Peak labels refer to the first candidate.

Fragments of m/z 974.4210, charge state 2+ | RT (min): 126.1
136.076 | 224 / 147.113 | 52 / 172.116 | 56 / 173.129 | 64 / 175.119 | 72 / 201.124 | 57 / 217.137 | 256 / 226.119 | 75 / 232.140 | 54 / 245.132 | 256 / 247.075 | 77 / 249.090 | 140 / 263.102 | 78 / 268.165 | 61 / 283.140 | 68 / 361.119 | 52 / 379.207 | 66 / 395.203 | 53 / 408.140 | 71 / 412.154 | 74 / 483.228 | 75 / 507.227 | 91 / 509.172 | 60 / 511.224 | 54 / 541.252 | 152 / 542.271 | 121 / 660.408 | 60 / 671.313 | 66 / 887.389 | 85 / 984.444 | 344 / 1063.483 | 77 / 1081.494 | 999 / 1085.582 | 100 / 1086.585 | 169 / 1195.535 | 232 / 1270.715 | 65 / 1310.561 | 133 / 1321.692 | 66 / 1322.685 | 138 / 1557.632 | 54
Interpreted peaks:
1081.494 → y9
984.444 → y8
245.132 → b2
217.137 → a2
1195.535 → y10
136.076 → Y immonium
541.252 → y9++
1310.561 → y11
542.271 → y4
507.227 → b4
887.389 → y7
263.102 → int(FD)
247.075 → int(DM)
1063.483 → y9-H2O
175.119 → y1
671.313 → y5
379.207 → y3
509.172 → int(FDMD)
232.140 → y2
361.119 → int(MDN)
Best hit: MLFDMDNPPSEEYFGR
Assignment confidence: 0.99
Alternative assignments: none close
PTMs: none
Formula: C86H122N20O28S2
Monoisotopic mass: 1946.8179 Da
Explained intensity: 69%
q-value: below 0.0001
Protein's organism: Dicentrarchus labrax
Residues whose order the peaks leave open: M1-L2, F3-D4, S10-E11

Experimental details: Sample organism: Dicentrarchus labrax. Recorded for this sample: material: liver; time: 85 days of feeding. Protease used: trypsin. Run on Q Exactive.